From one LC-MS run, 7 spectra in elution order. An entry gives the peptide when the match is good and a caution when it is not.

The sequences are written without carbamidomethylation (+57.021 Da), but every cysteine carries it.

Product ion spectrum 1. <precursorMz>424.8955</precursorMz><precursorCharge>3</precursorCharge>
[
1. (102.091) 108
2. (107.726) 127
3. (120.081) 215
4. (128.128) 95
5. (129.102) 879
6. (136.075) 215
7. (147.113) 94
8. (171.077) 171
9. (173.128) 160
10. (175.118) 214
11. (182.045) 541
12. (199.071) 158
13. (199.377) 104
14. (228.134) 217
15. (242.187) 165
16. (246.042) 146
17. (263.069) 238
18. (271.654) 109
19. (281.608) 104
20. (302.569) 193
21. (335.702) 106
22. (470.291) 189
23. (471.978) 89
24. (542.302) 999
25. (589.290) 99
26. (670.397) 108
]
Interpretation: DM(ox)AGVLKPQAAR - 90%
Mass error: -0.7 ppm
Fragment matches: 175.118 y1, 542.302 y5, 271.654 y5 2+, 670.397 y6, 335.702 y6 2+, 470.291 y9 2+, 263.069 b2, 199.071 b2-CH4SO, 228.134 internal AGV

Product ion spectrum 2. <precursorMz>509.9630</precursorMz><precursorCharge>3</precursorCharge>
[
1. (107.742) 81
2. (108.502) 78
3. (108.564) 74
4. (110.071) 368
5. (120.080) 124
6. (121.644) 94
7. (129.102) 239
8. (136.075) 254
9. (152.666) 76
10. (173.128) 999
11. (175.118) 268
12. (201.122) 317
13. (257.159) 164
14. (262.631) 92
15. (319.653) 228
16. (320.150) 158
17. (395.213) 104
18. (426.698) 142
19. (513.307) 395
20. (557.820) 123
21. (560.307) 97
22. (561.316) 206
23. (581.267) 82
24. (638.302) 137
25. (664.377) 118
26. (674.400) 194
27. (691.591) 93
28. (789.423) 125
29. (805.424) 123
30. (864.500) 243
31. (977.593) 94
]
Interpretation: TVAAAHLTIHPGAIR - 90%
Mass error: -0.6 ppm
Fragment matches: 175.118 y1, 513.307 y5, 257.159 y5 2+, 864.500 y8, 977.593 y9, 557.820 y10 2+, 201.122 b2, 664.377 b7, 173.128 a2, 110.071 Imm-H
Another precursor seems to contribute: TRHENVDLCIIR (3+), giving 395.213 b3, 561.316 y4, 674.400 y5, 789.423 y6

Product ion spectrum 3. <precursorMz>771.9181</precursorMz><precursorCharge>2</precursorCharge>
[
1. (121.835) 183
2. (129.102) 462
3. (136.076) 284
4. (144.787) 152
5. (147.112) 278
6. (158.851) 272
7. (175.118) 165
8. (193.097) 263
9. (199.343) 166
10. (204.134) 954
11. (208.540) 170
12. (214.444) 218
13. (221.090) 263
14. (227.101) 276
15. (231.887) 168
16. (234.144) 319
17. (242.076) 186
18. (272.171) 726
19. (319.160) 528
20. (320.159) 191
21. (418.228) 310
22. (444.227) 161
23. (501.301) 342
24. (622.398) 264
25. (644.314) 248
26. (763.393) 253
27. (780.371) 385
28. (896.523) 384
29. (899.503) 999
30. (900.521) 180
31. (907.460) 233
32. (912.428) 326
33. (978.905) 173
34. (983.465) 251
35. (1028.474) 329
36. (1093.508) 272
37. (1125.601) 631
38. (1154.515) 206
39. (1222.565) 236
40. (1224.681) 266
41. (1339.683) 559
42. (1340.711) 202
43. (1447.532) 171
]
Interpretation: RGPLVVYNPEVDGK - 90%
Mass error: +0.9 ppm
Fragment matches: 147.112 y1, 204.134 y2, 319.160 y3, 418.228 y4, 644.314 y6, 622.398 b6, 899.503 b8, 1125.601 b10, 1224.681 b11, 1339.683 b12, 129.102 y1-H2O, 763.393 p-NH3 2+, 227.101 internal PE, 136.076 Imm-Y

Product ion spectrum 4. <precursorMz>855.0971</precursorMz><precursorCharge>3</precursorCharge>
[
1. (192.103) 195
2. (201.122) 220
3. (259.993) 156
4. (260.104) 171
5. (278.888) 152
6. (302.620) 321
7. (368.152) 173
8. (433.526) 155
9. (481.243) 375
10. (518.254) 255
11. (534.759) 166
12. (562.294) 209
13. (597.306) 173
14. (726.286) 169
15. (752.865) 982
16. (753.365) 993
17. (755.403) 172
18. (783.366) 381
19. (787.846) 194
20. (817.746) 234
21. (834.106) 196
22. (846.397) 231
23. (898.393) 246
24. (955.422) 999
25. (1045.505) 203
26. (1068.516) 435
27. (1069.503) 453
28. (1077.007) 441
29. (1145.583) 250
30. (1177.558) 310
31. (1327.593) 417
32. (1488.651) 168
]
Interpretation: LPTVPRPNM(ox)TICVLGDQHDLDR - 90%
Mass error: +0.5 ppm
Fragment matches: 518.254 y4, 783.366 y6, 898.393 y7, 955.422 y8, 1068.516 y9, 534.759 y9 2+, 1327.593 y11, 1077.007 y18 2+, 562.294 b10 2+

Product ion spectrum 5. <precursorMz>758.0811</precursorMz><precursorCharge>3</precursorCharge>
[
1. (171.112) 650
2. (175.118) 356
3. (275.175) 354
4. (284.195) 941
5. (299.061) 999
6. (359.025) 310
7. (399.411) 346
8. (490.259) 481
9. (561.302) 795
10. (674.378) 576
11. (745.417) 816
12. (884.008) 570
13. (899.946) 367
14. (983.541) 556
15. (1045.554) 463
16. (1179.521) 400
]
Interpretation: VALITGGGSGIGLMATQALATNGAK - 90%
Mass error: -1.8 ppm
Fragment matches: 275.175 y3, 490.259 y5, 561.302 y6, 674.378 y7, 745.417 y8, 1045.554 y11, 171.112 b2, 284.195 b3, 983.541 b12

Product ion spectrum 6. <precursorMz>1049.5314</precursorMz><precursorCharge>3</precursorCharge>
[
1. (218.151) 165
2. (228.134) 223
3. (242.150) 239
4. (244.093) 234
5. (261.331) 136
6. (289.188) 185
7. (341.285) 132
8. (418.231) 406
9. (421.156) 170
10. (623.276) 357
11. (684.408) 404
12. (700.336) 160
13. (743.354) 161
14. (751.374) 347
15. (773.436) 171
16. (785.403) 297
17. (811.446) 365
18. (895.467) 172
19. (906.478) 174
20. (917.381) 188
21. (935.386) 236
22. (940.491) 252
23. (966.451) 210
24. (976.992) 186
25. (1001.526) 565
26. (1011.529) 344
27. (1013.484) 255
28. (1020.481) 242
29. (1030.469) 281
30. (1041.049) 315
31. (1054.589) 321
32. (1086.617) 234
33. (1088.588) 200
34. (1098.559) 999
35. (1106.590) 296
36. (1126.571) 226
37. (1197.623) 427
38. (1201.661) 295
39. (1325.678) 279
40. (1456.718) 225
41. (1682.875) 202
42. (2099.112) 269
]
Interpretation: GIGADTM(ox)CLIPPANQDKFDITVELIEAAK - 90%
Mass error: +1.5 ppm
Fragment matches: 218.151 y2, 289.188 y3, 418.231 y4, 773.436 y7, 1201.661 y11, 1001.526 y18 2+, 2099.112 y19, 1106.590 y20 2+, 228.134 b3, 935.386 b9, 1041.049 y19-H2O 2+, 917.381 b9-H2O, 1030.469 b10-H2O, 1456.718 b27-NH3 2+, 242.150 internal IGA, 244.093 internal GAD, 421.156 internal M(ox)CL, 623.276 internal PPANQD

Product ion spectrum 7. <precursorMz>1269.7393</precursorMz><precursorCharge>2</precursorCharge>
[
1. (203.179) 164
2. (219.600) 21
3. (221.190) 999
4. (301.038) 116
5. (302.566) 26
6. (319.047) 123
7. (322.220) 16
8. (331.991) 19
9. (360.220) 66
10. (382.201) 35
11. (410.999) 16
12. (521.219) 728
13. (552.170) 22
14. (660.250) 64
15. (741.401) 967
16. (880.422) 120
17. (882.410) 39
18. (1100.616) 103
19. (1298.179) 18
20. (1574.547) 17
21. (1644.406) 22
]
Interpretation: unassigned

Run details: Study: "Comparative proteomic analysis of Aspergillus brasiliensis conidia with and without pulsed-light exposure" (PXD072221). Sample from Aspergillus brasiliensis CBS 101740. Sample conditions: strain: CBS 101740; material: conidia; treatment: pulsed light; dose: 1.24 J/cm2. For digestion, trypsin was used. The mass spectrometer was Q Exactive HF.